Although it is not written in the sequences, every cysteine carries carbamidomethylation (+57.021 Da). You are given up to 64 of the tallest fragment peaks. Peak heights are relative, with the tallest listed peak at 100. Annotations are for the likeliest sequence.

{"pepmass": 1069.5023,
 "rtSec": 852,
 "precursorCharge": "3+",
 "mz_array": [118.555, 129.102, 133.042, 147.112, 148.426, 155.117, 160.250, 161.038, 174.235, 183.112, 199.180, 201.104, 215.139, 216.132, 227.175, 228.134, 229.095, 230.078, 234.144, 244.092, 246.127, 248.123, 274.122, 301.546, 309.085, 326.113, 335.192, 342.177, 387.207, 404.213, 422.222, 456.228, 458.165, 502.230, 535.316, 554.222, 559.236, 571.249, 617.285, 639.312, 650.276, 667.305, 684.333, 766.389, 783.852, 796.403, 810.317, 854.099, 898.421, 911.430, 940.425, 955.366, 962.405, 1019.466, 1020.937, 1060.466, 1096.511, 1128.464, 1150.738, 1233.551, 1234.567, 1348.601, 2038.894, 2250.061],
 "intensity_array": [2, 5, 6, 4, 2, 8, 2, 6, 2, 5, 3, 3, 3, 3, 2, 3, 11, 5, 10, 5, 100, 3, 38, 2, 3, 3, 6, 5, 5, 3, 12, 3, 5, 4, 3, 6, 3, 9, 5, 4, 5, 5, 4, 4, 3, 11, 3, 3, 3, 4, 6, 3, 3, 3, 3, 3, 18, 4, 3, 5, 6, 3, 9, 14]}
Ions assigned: y1-H2O 129.102 | a1 133.042 | y1 147.112 | int. II-CO 199.180 | y2-H2O 216.132 | int. II 227.175 | int. NL 228.134 | int. DN 230.078 | y2 234.144 | int. NE 244.092 | a2 246.127 | b2 274.122 | y3 335.192 | int. NNL 342.177 | b3 387.207 | y4-H2O 404.213 | y4 422.222 | y9++ 456.228 | int. DNNN 458.165 | b4 502.230 | y5 535.316 | y12++ 617.285 | y15++ 783.852 | y8 796.403 | y9 911.430 | b8-NH3 940.425 | y19++ 1019.466 | y20-NH3++ 1060.466 | y11 1096.511 | y12 1233.551 | y13 1348.601 | y21 2250.061
Leading candidate: CIIDNNNLLVNELDFADHGQDSSSLSTSK
Estimated confidence: confident
Modified residues: only the fixed ones; Elemental formula: C133H212N38O52S; Theoretical neutral mass: 3205.4834 Da; Mass error: +0.5 ppm; Matched intensity: 69%; Bonds covered: 16 of 28; Precursor neutral mass: 3205.485 Da; Stretches of unproven order: C1-I2, N5-L8, L9-V10, N11-D14, F15-A16, G19-Q20

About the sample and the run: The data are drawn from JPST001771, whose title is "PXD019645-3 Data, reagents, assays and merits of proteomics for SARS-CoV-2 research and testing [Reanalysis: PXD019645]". Experimental condition: material: cells. The digesting enzyme was trypsin. Analysis was carried out on Orbitrap Fusion Lumos.